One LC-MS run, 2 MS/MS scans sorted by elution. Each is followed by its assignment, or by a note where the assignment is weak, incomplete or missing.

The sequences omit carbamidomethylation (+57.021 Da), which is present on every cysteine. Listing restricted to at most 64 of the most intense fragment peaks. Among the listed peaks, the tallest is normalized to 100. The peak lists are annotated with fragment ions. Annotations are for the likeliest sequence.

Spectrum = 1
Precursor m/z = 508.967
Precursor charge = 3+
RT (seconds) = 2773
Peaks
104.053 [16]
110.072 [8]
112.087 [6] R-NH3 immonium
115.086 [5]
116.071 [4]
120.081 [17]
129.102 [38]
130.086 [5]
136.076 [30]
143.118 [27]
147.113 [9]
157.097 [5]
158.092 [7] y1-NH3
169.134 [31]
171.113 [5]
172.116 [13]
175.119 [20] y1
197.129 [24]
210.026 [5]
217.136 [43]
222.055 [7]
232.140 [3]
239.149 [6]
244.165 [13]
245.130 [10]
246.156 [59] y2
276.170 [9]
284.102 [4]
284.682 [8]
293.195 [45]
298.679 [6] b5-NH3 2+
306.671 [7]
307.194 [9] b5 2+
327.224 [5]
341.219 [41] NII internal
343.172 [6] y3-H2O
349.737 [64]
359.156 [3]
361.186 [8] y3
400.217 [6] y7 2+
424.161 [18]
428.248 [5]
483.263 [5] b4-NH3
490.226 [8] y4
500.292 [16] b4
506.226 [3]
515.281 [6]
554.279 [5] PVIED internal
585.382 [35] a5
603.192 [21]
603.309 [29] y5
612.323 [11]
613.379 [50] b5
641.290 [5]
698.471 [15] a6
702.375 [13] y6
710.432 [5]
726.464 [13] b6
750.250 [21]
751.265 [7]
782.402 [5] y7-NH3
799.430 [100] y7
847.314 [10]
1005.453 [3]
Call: KRTNIIPVIEDAR
Match probability: 0.60
Alternatives: KRTNIIPVLEDAR (0.35)

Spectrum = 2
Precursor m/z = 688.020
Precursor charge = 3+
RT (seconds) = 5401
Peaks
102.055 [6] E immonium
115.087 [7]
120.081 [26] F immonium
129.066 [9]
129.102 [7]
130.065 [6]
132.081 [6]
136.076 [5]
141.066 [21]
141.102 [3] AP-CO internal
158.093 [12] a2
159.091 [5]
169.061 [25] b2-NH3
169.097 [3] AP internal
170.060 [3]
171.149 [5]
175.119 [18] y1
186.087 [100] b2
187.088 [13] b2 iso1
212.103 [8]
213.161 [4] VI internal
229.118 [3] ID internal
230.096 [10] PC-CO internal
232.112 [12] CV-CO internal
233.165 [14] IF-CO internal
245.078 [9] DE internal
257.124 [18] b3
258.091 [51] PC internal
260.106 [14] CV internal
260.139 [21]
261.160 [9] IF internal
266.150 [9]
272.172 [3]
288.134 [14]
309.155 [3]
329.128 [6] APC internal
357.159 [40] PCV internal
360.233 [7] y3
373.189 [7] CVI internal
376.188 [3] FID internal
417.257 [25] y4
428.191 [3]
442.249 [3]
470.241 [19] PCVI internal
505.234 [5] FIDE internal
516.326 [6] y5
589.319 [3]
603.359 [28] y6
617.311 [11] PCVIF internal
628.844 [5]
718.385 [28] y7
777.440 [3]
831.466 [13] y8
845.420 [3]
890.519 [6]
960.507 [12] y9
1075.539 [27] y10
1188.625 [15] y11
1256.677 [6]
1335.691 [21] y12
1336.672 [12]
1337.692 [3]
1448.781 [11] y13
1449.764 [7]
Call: ANAPCVIFIDELDSVGGKR with an M+1 precursor
Match probability: 0.90
PTMs: only the fixed ones; Bonds covered: 14 of 18

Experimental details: Sample from Homo sapiens. Sample conditions: material: colon tissue; method: LC-MS/MS, Q Exactive HF. Cleaved with trypsin. Peptides were fragmented with HCD.